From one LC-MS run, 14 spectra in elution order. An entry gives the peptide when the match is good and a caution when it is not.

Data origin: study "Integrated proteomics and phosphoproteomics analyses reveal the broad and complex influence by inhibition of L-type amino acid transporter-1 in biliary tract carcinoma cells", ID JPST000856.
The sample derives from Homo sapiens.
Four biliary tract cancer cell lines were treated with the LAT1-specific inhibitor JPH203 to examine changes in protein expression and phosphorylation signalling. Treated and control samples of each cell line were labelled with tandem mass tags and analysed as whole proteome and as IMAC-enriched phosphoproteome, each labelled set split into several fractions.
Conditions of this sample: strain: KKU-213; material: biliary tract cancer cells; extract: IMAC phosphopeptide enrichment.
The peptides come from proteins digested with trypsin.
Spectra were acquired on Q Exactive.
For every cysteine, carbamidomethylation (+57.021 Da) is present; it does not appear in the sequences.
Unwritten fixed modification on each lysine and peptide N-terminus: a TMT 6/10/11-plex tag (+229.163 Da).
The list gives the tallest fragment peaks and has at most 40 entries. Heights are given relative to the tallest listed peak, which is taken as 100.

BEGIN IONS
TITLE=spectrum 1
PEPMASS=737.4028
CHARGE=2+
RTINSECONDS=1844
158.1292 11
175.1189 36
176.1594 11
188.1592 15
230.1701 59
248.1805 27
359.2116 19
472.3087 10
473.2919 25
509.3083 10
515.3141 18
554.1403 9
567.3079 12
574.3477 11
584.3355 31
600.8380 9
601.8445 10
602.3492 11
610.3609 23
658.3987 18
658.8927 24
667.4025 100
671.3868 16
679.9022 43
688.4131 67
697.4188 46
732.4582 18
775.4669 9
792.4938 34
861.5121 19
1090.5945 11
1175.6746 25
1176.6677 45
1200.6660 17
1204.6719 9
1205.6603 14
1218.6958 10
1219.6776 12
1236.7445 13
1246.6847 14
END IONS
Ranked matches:
1) ERS(ph)PYKR	0.90
Organism: Homo sapiens
Matched peaks: 175.1189 y1, 230.1701 intact tag, 359.2116 b1, 509.3083 y6-H3PO4²⁺, 515.3141 b2, 584.3355 b3-H3PO4, 688.4131 precursor-H3PO4²⁺, 775.4669 y4-NH3, 792.4938 y4, 861.5121 y5-H3PO4

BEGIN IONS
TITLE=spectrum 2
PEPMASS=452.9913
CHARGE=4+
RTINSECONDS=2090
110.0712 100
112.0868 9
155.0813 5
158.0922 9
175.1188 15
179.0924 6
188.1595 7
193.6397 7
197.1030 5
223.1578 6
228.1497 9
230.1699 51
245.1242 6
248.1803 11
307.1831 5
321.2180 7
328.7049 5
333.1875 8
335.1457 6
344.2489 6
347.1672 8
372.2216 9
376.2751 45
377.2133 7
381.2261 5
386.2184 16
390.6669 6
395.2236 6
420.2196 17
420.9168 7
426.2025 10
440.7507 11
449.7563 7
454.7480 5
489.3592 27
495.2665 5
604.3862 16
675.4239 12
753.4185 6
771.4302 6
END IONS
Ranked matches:
1) RS(ph)ASASHQADIK	0.70
2) RSAS(ph)ASHQADIK	0.25
Organism: Homo sapiens
Matched peaks (best match): 110.0712 immonium H, 112.0868 immonium R-NH3, 193.6397 b1²⁺, 228.1497 b2-H3PO4²⁺, 230.1699 intact tag, 307.1831 b4-H3PO4²⁺, 347.1672 b4-H2O²⁺, 376.2751 y1, 386.2184 b6-H3PO4²⁺, 426.2025 b6-H2O²⁺, 454.7480 b7-H3PO4²⁺, 489.3592 y2, 604.3862 y3, 675.4239 y4, 771.4302 b6-H3PO4

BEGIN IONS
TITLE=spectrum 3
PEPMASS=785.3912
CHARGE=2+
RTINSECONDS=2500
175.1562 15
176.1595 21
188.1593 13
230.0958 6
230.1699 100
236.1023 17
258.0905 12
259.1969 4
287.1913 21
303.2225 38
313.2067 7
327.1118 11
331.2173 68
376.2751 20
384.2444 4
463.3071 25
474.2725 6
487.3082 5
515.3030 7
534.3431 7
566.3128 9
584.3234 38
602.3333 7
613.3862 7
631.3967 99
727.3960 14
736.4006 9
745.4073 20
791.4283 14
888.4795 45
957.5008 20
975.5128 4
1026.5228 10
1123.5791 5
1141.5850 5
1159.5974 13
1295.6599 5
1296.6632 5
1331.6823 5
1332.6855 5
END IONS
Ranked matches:
1) TPSS(ph)PCPASK	0.95
Organism: Homo sapiens
Matched peaks: 230.0958 internal PC-CO, 230.1699 intact tag, 258.0905 internal PC, 303.2225 a1, 331.2173 b1, 376.2751 y1, 463.3071 y2, 487.3082 a3, 515.3030 b3, 534.3431 y3, 584.3234 b4-H3PO4, 613.3862 y4-H2O, 631.3967 y4, 736.4006 precursor-H3PO4²⁺, 791.4283 y5, 888.4795 y6, 957.5008 y7-H3PO4, 1141.5850 y9-H3PO4

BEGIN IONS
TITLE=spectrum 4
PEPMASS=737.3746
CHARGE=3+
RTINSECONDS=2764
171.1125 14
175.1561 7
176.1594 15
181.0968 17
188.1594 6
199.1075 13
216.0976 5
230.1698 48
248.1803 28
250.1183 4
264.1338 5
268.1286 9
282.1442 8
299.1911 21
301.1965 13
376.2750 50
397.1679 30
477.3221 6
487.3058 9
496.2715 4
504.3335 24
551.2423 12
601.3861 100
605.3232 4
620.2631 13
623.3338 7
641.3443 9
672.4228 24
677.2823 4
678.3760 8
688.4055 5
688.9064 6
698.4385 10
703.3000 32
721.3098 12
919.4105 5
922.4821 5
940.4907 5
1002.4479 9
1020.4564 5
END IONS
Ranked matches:
1) S(ph)PGSTPTTPTSSQAPQK	0.99
Organism: Homo sapiens
Matched peaks: 171.1125 internal TP-CO, 181.0968 internal TP-H2O, 199.1075 internal TP, 216.0976 internal SQ, 230.1698 intact tag, 301.1965 y3²⁺, 376.2750 y1, 397.1679 b1, 487.3058 y2-NH3, 504.3335 y2, 551.2423 b3, 601.3861 y3, 605.3232 y16³⁺, 620.2631 b4-H2O, 641.3443 b5-H3PO4, 672.4228 y4, 721.3098 b5-H2O, 919.4105 b7-H2O, 940.4907 b8-H3PO4, 1020.4564 b8-H2O

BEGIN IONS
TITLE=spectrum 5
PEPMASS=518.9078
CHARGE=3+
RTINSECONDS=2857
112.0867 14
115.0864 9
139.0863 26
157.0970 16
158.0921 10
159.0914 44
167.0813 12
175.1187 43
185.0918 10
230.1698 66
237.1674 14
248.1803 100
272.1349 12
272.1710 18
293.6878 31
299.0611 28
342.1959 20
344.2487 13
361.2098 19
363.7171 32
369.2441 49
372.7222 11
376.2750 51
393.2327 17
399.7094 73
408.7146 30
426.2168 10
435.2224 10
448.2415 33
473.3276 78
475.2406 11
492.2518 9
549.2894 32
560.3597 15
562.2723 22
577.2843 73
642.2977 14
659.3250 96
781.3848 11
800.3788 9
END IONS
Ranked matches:
1) RPMS(ph)DPSWNR	0.99
Organism: Homo sapiens
Matched peaks: 112.0867 immonium R-NH3, 158.0921 y1-NH3, 159.0914 immonium W, 175.1187 y1, 230.1698 intact tag, 272.1349 y2-NH3, 342.1959 b4-H3PO4²⁺, 399.7094 b5-H3PO4²⁺, 448.2415 b6-H3PO4²⁺, 475.2406 y3, 562.2723 y4, 642.2977 y5-NH3, 659.3250 y5

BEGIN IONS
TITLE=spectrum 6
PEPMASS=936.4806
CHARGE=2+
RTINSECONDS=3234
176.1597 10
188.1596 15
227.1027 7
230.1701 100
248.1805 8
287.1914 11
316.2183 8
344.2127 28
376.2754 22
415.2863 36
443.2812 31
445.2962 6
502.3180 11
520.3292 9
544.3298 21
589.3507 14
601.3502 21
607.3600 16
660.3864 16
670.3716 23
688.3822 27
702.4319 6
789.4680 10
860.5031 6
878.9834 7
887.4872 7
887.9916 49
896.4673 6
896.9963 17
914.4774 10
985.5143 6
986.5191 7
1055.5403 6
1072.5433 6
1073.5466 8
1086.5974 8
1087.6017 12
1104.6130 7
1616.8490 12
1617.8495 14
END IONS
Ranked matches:
1) GGVTGSPEASIS(ph)GSK	0.60
2) GGVTGSPEASISGS(ph)K	0.35
Organism: Homo sapiens
Matched peaks (best match): 227.1027 internal PE, 230.1701 intact tag, 287.1914 b1, 316.2183 a2, 344.2127 b2, 376.2754 y1, 415.2863 a3, 443.2812 b3, 445.2962 y2-H2O, 502.3180 y3-H2O, 520.3292 y3, 544.3298 b4, 589.3507 y4-H3PO4, 601.3502 b5, 660.3864 a6, 670.3716 b6-H2O, 688.3822 b6, 702.4319 y5-H3PO4, 789.4680 y6-H3PO4, 860.5031 y7-H3PO4, 887.4872 precursor-H3PO4²⁺, 896.4673 b8-H2O, 914.4774 b8, 985.5143 b9, 986.5191 b9+i, 1072.5433 b10, 1086.5974 y9-H3PO4

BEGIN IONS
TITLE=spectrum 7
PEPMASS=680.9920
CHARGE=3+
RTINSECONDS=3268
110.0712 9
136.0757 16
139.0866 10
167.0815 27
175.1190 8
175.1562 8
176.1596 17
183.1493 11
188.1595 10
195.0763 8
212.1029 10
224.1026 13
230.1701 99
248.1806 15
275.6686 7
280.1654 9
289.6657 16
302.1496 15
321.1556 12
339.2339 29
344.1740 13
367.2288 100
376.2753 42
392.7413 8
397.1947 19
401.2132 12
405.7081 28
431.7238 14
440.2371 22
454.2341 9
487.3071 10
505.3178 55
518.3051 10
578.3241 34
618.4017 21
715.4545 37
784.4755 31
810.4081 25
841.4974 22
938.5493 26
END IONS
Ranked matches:
1) HPNYS(ph)PPGS(ph)PIEK	0.99
Organism: Homo sapiens
Matched peaks: 110.0712 immonium H, 136.0757 immonium Y, 212.1029 internal PN, 230.1701 intact tag, 289.6657 b3²⁺, 339.2339 a1, 367.2288 b1, 376.2753 y1, 392.7413 y5-H3PO4²⁺, 405.7081 b5-H3PO4²⁺, 454.2341 b6-H3PO4²⁺, 487.3071 y2-H2O, 505.3178 y2, 518.3051 y8-H3PO4²⁺, 578.3241 b3, 618.4017 y3, 715.4545 y4, 784.4755 y5-H3PO4, 810.4081 b5-H3PO4, 841.4974 y6-H3PO4, 938.5493 y7-H3PO4

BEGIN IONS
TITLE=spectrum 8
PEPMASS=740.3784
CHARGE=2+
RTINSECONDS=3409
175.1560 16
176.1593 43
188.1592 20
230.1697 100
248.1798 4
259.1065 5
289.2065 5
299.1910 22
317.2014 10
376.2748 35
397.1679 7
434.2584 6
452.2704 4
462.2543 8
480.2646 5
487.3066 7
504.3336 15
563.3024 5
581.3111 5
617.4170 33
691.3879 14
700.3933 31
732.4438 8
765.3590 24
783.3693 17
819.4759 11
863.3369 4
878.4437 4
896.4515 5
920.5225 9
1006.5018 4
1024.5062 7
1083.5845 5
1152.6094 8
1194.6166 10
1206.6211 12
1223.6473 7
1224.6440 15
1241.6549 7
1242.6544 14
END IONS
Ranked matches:
1) S(ph)YTSDLQK	0.98
Organism: Homo sapiens
Matched peaks: 230.1697 intact tag, 376.2748 y1, 397.1679 b1, 462.2543 b2-H3PO4, 487.3066 y2-NH3, 504.3336 y2, 563.3024 b3-H3PO4, 617.4170 y3, 691.3879 precursor-H3PO4²⁺, 732.4438 y4, 765.3590 b5-H3PO4, 819.4759 y5, 863.3369 b5, 878.4437 b6-H3PO4, 920.5225 y6, 1006.5018 b7-H3PO4, 1083.5845 y7

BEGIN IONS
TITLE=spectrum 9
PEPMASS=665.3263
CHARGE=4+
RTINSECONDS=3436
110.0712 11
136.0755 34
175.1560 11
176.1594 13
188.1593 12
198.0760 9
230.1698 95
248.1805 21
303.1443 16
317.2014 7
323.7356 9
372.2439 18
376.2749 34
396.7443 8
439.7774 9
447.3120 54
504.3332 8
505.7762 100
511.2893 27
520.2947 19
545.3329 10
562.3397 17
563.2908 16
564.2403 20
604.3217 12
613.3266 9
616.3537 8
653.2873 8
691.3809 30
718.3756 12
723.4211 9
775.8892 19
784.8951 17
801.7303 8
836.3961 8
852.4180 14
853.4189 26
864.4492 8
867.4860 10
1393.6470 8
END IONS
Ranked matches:
1) SKS(ph)YDEGLDDYREDAK	0.90
2) S(ph)KSYDEGLDDYREDAK	0.05
Organism: Homo sapiens
Matched peaks (best match): 136.0755 immonium Y, 230.1698 intact tag, 317.2014 b1, 372.2439 b3-H3PO4²⁺, 376.2749 y1, 447.3120 y2, 505.7762 y6²⁺, 511.2893 b5-H3PO4²⁺, 562.3397 y3, 563.2908 y7²⁺, 564.2403 internal DYRE, 604.3217 b7-H3PO4²⁺, 691.3809 y4, 718.3756 b9-H3PO4²⁺, 775.8892 b10-H3PO4²⁺

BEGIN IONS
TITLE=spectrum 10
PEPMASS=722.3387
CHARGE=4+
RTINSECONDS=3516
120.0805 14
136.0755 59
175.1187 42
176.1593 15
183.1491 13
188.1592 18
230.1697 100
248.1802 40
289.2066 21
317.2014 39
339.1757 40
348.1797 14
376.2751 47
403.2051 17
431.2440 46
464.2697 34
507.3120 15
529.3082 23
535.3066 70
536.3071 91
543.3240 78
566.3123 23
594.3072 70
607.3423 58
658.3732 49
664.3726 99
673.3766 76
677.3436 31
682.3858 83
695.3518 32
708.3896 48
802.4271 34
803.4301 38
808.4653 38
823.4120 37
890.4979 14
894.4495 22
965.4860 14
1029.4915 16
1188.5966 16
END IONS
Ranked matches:
1) GGSYTQAASSDSAQGSDVS(ph)LTACK	0.55
2) GGSYTQAAS(ph)SDSAQGSDVSLTACK	0.10
3) GGSYTQAASS(ph)DSAQGSDVSLTACK	0.10
4) GGSYTQAASSDS(ph)AQGSDVSLTACK	0.10
Organism: Homo sapiens
Matched peaks (best match): 136.0755 immonium Y, 230.1697 intact tag, 376.2751 y1, 431.2440 b3, 536.3071 y2, 566.3123 a4, 594.3072 b4, 607.3423 y3, 677.3436 b5-H2O, 695.3518 b5, 708.3896 y4, 823.4120 b6, 890.4979 y6-H3PO4, 894.4495 b7, 965.4860 b8

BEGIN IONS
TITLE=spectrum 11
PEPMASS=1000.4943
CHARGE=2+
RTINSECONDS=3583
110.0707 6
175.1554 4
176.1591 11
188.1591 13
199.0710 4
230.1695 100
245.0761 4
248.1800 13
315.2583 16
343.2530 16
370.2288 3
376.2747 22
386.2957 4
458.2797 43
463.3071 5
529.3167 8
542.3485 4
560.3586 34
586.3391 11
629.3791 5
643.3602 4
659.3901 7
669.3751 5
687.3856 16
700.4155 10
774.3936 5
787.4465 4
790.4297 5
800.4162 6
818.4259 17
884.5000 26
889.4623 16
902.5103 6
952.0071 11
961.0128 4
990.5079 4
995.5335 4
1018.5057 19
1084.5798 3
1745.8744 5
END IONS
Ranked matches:
1) IDAGTMAEPSAS(ph)PSK	0.98
Organism: Homo sapiens
Matched peaks: 230.1695 intact tag, 315.2583 a1, 343.2530 b1, 376.2747 y1, 458.2797 b2, 463.3071 y2, 529.3167 b3, 542.3485 y3-H2O, 560.3586 y3, 586.3391 b4, 629.3791 y4-H3PO4, 659.3901 a5, 669.3751 b5-H2O, 687.3856 b5, 700.4155 y5-H3PO4, 787.4465 y6-H3PO4, 790.4297 a6, 800.4162 b6-H2O, 818.4259 b6, 884.5000 y7-H3PO4, 889.4623 b7, 990.5079 a8, 1018.5057 b8, 1084.5798 y9-H3PO4

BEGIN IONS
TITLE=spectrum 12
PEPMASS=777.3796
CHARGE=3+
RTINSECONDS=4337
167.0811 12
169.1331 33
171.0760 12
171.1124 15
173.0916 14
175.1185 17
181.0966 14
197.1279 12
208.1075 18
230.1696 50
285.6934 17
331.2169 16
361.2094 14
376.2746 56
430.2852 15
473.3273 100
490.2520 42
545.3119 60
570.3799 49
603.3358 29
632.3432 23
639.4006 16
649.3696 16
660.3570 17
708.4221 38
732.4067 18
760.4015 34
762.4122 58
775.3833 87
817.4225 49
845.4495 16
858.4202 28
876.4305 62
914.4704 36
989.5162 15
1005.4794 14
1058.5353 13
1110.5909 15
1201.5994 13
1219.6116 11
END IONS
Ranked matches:
1) MEIGDTLSTAEESS(ph)PPK	0.90
2) MEIGDTLSTAEES(ph)SPPK	0.05
Organism: Homo sapiens
Matched peaks (best match): 171.1124 internal IG, 173.0916 internal TA, 230.1696 intact tag, 285.6934 y3²⁺, 361.2094 b1, 376.2746 y1, 473.3273 y2, 490.2520 b2, 570.3799 y3, 603.3358 b3, 639.4006 y4-H3PO4, 660.3570 b4, 775.3833 b5, 858.4202 b6-H2O, 876.4305 b6, 989.5162 b7, 1058.5353 b8-H2O

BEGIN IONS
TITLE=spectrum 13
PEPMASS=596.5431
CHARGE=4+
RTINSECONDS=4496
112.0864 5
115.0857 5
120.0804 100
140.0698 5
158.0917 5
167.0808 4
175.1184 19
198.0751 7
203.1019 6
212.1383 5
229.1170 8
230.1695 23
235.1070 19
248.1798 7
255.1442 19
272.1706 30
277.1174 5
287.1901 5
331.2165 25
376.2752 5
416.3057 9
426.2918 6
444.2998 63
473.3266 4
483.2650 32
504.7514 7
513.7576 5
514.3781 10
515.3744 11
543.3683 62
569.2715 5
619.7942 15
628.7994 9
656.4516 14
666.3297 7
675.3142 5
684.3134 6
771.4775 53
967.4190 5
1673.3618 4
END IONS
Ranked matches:
1) TLVLDFETEGERNS(ph)PNPR	0.99
Organism: Homo sapiens
Matched peaks: 112.0864 immonium R-NH3, 120.0804 immonium F, 158.0917 y1-NH3, 175.1184 y1, 229.1170 internal LD, 230.1695 intact tag, 255.1442 y2-NH3, 272.1706 y2, 277.1174 internal FE, 331.2165 b1, 416.3057 a2, 426.2918 b2-H2O, 444.2998 b2, 483.2650 y4, 504.7514 y9-H3PO4²⁺, 515.3744 a3, 543.3683 b3, 569.2715 y10-H3PO4²⁺, 619.7942 y11-H3PO4²⁺, 656.4516 b4, 666.3297 y6-H3PO4, 684.3134 y12-H3PO4²⁺, 771.4775 b5

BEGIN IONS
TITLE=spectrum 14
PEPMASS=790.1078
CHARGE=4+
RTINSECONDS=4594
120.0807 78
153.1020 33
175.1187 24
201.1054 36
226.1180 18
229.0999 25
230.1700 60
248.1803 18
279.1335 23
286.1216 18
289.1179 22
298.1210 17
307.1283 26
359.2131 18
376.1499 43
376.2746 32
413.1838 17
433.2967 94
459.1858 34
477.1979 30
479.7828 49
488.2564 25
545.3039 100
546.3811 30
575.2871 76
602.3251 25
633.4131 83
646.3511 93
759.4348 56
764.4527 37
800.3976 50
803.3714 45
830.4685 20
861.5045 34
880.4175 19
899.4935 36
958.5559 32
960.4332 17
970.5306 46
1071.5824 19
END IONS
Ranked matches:
1) EESPQCSENQSS(ph)PMGLEPPMSLGK	0.45
2) EESPQCS(ph)ENQSSPMGLEPPMSLGK	0.30
3) EESPQCSENQS(ph)SPMGLEPPMSLGK	0.10
Organism: Homo sapiens
Matched peaks (best match): 230.1700 intact tag, 286.1216 internal PMG, 359.2131 b1, 376.2746 y1, 413.1838 internal PPMS, 433.2967 y2, 459.1858 internal SENQ, 479.7828 y7²⁺, 488.2564 b2, 546.3811 y3, 575.2871 b3, 633.4131 y4, 764.4527 y5, 800.3976 b5, 861.5045 y6, 958.5559 y7, 960.4332 b6